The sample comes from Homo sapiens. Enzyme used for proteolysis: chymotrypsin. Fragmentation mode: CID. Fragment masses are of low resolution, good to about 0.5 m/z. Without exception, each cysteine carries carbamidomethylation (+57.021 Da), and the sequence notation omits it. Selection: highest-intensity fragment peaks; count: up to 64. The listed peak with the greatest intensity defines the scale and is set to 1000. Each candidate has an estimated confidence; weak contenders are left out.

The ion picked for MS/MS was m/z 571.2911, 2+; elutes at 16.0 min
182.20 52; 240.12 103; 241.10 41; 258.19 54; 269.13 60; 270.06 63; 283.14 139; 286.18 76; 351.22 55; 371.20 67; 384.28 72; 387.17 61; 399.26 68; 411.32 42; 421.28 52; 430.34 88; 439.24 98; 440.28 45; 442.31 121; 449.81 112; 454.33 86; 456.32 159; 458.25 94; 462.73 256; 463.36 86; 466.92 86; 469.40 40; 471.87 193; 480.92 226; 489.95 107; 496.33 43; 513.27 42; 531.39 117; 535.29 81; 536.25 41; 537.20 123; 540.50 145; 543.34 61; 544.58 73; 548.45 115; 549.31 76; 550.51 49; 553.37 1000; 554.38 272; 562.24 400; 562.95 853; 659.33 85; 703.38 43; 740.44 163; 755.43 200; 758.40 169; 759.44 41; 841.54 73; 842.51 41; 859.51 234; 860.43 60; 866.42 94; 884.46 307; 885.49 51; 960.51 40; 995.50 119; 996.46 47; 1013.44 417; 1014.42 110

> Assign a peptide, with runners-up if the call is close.
KEEGSKVTTY (prob. 99%)

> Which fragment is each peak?
182.20 y1
240.12 b2-H2O
258.19 b2
283.14 y2
384.28 y3
387.17 b3
430.34 b8^2+
480.92 b9^2+
513.27 b5-H2O
531.39 b5
562.24 precursor-H2O^2+
659.33 b6
740.44 b7-H2O
755.43 y7
758.40 b7
759.44 b7 isotope
841.54 b8-H2O
859.51 b8
860.43 b8 isotope
866.42 y8-H2O
884.46 y8
885.49 y8 isotope
960.51 b9
995.50 y9-H2O
1013.44 y9
1014.42 y9 isotope

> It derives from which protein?
Dipeptidyl peptidase 1 (CTSC, P53634), residues 108 to 117.

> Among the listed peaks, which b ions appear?
b2, b3, b5, b6, b7, b8 and b9.

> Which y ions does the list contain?
y1, y2, y3, y7, y8 and y9.

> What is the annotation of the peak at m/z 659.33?
The peak at m/z 659.33 is b6: the first 6 residues (KEEGSK), charge 1+.